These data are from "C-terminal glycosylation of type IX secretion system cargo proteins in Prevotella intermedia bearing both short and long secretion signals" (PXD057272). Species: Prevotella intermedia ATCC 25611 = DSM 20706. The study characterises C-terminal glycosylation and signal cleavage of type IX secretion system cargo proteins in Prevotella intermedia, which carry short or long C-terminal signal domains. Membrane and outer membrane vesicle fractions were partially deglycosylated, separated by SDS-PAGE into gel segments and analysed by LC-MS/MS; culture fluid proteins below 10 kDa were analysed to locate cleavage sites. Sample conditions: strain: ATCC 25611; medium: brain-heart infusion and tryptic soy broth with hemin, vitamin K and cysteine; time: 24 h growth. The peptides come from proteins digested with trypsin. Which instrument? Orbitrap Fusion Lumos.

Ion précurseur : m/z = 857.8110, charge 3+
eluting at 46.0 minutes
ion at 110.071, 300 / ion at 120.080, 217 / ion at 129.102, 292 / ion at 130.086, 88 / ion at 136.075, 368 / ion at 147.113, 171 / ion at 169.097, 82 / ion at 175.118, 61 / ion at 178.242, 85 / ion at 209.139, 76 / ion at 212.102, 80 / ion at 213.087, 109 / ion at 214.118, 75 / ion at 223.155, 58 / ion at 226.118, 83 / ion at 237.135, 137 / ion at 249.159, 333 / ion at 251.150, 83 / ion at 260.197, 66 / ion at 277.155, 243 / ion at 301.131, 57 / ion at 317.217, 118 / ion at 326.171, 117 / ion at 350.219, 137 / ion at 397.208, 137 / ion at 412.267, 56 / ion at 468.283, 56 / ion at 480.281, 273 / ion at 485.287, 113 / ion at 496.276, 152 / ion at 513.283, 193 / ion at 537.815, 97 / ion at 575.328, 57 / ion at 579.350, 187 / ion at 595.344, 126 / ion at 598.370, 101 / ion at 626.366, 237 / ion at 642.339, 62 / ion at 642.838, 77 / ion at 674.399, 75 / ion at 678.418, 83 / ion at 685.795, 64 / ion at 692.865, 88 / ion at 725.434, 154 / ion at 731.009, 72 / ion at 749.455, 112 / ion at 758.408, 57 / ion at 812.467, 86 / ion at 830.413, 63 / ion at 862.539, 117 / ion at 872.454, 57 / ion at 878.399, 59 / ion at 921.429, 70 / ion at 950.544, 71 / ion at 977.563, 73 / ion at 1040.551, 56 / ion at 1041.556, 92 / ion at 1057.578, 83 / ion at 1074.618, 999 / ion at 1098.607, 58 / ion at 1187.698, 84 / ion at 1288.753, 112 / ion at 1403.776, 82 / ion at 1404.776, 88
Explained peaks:
110.071	immonium H
129.102	y1-H2O
130.086	y1-NH3
136.075	immonium Y
147.113	y1
209.139	VH-CO internal
213.087	PD internal
223.155	HL-CO internal
237.135	VH internal
249.159	a2
251.150	HL internal
260.197	y2
277.155	b2
317.217	y3
326.171	LPD internal
350.219	IVH internal
397.208	PDLA internal
480.281	y4
485.287	a4
496.276	PDLAV internal
513.283	b4
537.815	y10^2+
579.350	y5
595.344	PDLAVV internal
598.370	a5
626.366	b5
642.339	b11^2+
642.838	b11^2+ isotope
678.418	y6
692.865	b12^2+
725.434	b6
749.455	y7
812.467	b7
862.539	y8
977.563	y9
1040.551	b9
1074.618	y10
1098.607	y20^2+
1187.698	y11
1288.753	y12
1403.776	y13
1404.776	y13 isotope
Assignment: YIVHLVSNNKN[Deamidated]TLPDLAVVYGLK
Estimated probability: 95%
Mods: deamidation on N11 | Elemental formula: C119H191N29O34 | Calculated monoisotopic mass: 2570.4108 Da | Precursor mass error: +0.1 ppm | Matched intensity: 80% | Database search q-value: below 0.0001 | Source protein: RagB/SusD family nutrient uptake outer membrane protein (CUB97_06185, A0A2M8M9H4) | Stretches of unproven order: Y1-I2